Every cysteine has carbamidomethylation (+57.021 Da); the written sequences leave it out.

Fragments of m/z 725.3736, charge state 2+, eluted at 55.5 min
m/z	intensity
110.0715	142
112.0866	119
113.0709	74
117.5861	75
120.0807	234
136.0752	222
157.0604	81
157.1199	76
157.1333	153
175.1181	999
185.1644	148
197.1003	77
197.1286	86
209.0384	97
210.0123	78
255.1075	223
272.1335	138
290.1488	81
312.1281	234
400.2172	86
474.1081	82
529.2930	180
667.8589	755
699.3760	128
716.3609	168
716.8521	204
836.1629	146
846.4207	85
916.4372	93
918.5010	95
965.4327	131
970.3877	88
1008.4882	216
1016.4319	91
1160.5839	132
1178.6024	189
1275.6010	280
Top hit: DRGIGSLFVTNDR
ID confidence: 90%
Also possible: nothing close
Modifications: none; Calculated monoisotopic mass: 1448.7372 Da; Matched intensity: 54%; Bond coverage: 5 of 12; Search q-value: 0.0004; Protein: CBS domain-containing protein (NITMOv2_1775, A0A0K2GB69); Residues: 32-44; Precursor neutral mass: 1448.733 Da
Fragment matches: 175.1181 (y_1), 667.8589 (y_12 2+), 312.1281 (b_3-NH3), 120.0807 (imm. F), 255.1075 (b_2-NH3), 716.8521 (precursor-NH3 2+), 1178.6024 (y_11), 716.3609 (precursor-H2O 2+), 272.1335 (b_2), 699.3760 (b_7), 112.0866 (imm. R-NH3), 290.1488 (y_2)

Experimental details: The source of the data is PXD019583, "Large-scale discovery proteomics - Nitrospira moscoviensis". The biological source of the sample is Nitrospira moscoviensis. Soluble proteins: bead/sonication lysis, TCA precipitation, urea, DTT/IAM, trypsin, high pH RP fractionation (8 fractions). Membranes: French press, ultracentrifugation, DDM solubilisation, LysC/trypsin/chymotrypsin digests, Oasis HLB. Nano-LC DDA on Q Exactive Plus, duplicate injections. For digestion, trypsin was used.